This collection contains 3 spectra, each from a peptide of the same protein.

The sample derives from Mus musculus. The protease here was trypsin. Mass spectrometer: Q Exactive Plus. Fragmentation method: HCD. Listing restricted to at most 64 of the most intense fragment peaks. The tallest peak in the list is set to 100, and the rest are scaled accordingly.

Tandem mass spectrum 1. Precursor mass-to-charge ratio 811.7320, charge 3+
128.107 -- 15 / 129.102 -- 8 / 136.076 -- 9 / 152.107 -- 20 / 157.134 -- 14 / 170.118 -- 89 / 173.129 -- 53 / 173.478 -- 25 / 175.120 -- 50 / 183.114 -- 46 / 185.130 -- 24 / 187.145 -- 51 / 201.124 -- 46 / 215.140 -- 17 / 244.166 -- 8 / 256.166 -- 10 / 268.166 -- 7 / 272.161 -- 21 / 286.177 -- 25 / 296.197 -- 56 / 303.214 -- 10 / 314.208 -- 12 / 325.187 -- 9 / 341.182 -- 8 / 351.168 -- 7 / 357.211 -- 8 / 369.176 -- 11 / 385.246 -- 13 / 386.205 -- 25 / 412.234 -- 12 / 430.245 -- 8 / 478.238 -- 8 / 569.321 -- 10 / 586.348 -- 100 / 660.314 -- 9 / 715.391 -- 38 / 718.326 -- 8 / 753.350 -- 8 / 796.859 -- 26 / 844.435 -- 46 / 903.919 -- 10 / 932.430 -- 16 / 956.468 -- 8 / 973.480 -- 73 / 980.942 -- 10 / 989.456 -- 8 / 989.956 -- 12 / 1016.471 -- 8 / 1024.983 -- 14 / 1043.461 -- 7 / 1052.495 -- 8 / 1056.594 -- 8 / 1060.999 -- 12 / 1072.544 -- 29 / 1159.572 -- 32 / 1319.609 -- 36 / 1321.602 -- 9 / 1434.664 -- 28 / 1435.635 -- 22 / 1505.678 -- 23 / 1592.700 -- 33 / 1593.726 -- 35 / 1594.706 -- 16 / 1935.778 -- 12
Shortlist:
#1 VTLAANGK(hib)SADC(cam)SVEEEPWKR	very likely
Matched peaks: 175.120 (y1); 303.214 (y2); 586.348 (y4); 715.391 (y5); 844.435 (y6); 973.480 (y7); 1072.544 (y8); 1159.572 (y9); 1319.609 (y10); 660.314 (y10++); 1505.678 (y12); 753.350 (y12++); 1592.700 (y13); 796.859 (y13++); 903.919 (y14++); 932.430 (y15++); 989.456 (y16++); 1024.983 (y17++); 201.124 (b2); 314.208 (b3); 385.246 (b4); 569.321 (y4-NH3); 478.238 (y7-H2O++); 980.942 (y16-NH3++); 1016.471 (y17-NH3++); 183.114 (b2-H2O); 296.197 (b3-H2O); 412.234 (b8-H2O++); 173.129 (a2); 157.134 (int(LA-CO)); 185.130 (int(LA)); 187.145 (int(TL-CO)); 215.140 (int(TL)); 244.166 (int(GK(hib)-CO)); 256.166 (int(LAA)); 268.166 (int(TLA-H2O)); 272.161 (int(GK(hib))); 286.177 (int(TLA)); 386.205 (int(NGK(hib))); 989.956 (y16++ iso1)

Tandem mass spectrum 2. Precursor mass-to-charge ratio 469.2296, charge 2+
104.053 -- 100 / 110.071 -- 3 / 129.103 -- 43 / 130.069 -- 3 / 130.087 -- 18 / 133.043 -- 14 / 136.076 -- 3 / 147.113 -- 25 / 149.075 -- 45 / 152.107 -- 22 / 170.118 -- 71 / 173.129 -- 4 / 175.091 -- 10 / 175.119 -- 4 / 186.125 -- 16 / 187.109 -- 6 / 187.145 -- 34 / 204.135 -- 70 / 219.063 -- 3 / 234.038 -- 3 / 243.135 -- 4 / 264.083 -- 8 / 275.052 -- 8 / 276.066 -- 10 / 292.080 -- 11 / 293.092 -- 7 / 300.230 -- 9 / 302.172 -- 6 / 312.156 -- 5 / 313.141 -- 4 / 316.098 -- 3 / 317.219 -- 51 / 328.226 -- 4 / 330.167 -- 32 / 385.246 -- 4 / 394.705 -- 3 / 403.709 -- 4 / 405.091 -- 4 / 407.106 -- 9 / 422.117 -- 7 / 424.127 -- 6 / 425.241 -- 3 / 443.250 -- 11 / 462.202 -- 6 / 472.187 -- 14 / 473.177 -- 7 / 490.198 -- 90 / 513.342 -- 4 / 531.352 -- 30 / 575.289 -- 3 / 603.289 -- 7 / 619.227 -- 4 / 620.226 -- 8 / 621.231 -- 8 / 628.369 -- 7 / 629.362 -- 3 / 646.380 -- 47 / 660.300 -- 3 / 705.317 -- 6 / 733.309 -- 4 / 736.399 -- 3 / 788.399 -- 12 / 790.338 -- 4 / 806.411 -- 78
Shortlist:
#1 MC(cam)DK(hib)LGK	very likely
Matched peaks: 147.113 (y1); 204.135 (y2); 317.219 (y3); 531.352 (y4); 646.380 (y5); 806.411 (y6); 403.709 (y6++); 292.080 (b2); 407.106 (b3); 129.103 (y1-H2O); 130.087 (y1-NH3); 186.125 (y2-H2O); 187.109 (y2-NH3); 513.342 (y4-H2O); 628.369 (y5-H2O); 788.399 (y6-H2O); 394.705 (y6-H2O++); 264.083 (a2); 276.066 (int(C(cam)D)); 300.230 (int(K(hib)L-CO)); 302.172 (int(DK(hib)-CO)); 328.226 (int(K(hib)L)); 330.167 (int(DK(hib))); 385.246 (int(K(hib)LG)); 443.250 (int(DK(hib)L)); 490.198 (int(C(cam)DK(hib))); 104.053 (imm(M)); 133.043 (imm(C(cam)))

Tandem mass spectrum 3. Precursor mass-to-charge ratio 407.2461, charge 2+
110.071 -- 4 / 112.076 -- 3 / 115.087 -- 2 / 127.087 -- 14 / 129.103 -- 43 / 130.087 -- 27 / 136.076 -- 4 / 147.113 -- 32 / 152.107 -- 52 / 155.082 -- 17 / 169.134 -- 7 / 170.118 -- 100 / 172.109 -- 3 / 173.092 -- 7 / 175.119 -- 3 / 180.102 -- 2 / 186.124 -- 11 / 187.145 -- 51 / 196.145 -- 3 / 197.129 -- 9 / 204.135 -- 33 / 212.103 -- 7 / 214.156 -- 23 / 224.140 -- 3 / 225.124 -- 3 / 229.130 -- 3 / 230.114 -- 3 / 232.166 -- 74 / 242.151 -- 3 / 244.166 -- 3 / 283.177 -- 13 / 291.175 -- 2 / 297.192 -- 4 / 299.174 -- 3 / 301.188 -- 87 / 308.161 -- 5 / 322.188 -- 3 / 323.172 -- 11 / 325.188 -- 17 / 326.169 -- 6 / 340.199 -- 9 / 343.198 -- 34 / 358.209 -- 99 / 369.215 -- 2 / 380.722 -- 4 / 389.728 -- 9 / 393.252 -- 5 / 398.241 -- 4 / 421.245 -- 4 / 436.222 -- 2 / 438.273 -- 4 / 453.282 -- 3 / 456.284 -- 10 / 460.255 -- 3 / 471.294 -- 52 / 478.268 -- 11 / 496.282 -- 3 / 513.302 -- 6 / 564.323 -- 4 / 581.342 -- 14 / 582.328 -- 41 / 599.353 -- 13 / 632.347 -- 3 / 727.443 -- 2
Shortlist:
#1 K(hib)QLGPGK	very likely
Matched peaks: 147.113 (y1); 204.135 (y2); 301.188 (y3); 358.209 (y4); 471.294 (y5); 599.353 (y6); 343.198 (b2); 456.284 (b3); 513.302 (b4); 129.103 (y1-H2O); 130.087 (y1-NH3); 186.124 (y2-H2O); 283.177 (y3-H2O); 340.199 (y4-H2O); 582.328 (y6-NH3); 325.188 (b2-H2O); 326.169 (b2-NH3); 438.273 (b3-H2O); 496.282 (b4-NH3); 187.145 (a1); 398.241 (precursor-H2O++); 127.087 (int(GP-CO)); 155.082 (int(GP)); 212.103 (int(GPG)); 214.156 (int(QL-CO)); 242.151 (int(QL)); 299.174 (int(QLG))

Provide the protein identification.
Excitatory amino acid transporter 2 (Slc1a2, P43006).

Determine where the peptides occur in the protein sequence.
MCDKLGK (37-43), KQLGPGK (151-157), VTLAANGKSADCSVEEEPWKR (550-570).

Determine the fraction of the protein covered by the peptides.
35 of 572 residues, which is 6%.